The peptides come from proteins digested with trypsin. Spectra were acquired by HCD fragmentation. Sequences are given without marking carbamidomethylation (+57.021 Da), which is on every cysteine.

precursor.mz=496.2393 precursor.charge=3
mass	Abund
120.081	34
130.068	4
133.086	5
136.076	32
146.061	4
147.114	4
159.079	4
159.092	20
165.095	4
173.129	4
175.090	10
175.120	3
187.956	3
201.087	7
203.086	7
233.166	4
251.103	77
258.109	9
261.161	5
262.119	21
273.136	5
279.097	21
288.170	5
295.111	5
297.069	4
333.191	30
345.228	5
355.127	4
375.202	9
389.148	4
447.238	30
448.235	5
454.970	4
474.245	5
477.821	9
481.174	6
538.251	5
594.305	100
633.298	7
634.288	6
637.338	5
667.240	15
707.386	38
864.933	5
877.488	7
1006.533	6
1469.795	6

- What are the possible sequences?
  DYMAEGLIFNWK (prob. 99%)

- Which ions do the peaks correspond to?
  120.081 immonium F | 136.076 immonium Y | 147.114 y(1) | 159.092 immonium W | 175.090 int. MA-CO | 201.087 int. AE | 203.086 int. MA | 233.166 int. IF-CO | 251.103 a(2) | 258.109 int. AEG | 261.161 int. IF | 262.119 int. FN | 279.097 b(2) | 295.111 int. YM | 333.191 y(2) | 375.202 int. IFN | 389.148 int. MAEG | 447.238 y(3) | 481.174 b(4) | 594.305 y(4) | 667.240 b(6) | 707.386 y(5) | 877.488 y(7) | 1006.533 y(8)

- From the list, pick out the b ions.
  b2, b4 and b6.

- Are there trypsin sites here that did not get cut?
  Zero.